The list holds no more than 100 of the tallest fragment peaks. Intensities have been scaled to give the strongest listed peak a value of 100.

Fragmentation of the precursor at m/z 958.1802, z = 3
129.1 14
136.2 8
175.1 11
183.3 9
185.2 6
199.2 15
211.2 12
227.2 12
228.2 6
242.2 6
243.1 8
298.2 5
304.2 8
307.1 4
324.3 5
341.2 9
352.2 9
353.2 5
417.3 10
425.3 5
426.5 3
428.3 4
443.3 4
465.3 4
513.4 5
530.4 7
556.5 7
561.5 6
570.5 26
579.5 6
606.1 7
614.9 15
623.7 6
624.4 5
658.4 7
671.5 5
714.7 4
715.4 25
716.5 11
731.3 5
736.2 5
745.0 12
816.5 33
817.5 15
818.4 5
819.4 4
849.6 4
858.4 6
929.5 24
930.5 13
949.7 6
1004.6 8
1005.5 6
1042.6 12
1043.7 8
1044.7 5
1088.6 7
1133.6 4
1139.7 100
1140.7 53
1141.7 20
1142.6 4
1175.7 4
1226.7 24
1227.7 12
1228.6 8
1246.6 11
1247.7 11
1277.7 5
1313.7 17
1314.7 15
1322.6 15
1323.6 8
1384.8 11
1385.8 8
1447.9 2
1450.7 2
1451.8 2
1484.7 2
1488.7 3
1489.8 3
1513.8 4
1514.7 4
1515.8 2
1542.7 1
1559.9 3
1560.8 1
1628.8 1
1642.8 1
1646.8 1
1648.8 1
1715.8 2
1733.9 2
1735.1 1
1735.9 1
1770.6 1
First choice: ILNSQSSKETSALEASSPLLTGQILER
Confidence in the match: 0.99
Mods: none
Precursor mass error: -0.1 ppm
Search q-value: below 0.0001
Protein: Conserved oligomeric Golgi complex subunit 2 (COG2, Q14746)
Location: 146-172
Taxon: Homo sapiens
Neutral mass: 2871.519 Da
Order taken from the database: S6-K8, E9-T10
Labelled peaks: {"175.1": "y1", "199.2": "a2", "227.2": "b2", "304.2": "y2", "324.3": "b3-17", "341.2": "b3", "417.3": "y3", "428.3": "b4", "465.3": "y8^2", "530.4": "y4", "556.5": "b5", "570.5": "y10^2", "614.9": "b12-18^2", "658.4": "y5", "671.5": "b13-18^2", "715.4": "y6", "716.5": "y6+i", "745.0": "b14^2", "816.5": "y7", "817.5": "y7+i", "849.6": "y16^2", "858.4": "b8", "929.5": "y8", "930.5": "y8+i", "1042.6": "y9", "1043.7": "y9+i", "1088.6": "b10", "1139.7": "y10", "1140.7": "y10+i", "1175.7": "b11", "1226.7": "y11", "1227.7": "y11+i", "1246.6": "b12", "1313.7": "y12", "1314.7": "y12+i", "1384.8": "y13", "1385.8": "y13+i", "1488.7": "b14", "1489.8": "b14+i", "1513.8": "y14", "1514.7": "y14+i", "1559.9": "b15", "1560.8": "b15+i", "1646.8": "b16", "1733.9": "b17", "1735.1": "b17+i"}

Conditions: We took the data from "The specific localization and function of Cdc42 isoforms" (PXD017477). Biological source: Homo sapiens. Recorded for this sample: strain: HEK; material: cell lysate; extract: GFP-Trap immunoprecipitation, on-bead trypsin/LysC digest; time: 2 days after transfection. The peptides result from digestion with trypsin. How were the spectra acquired? On Orbitrap Fusion, using HCD. Fragment tolerance: 0.5 m/z.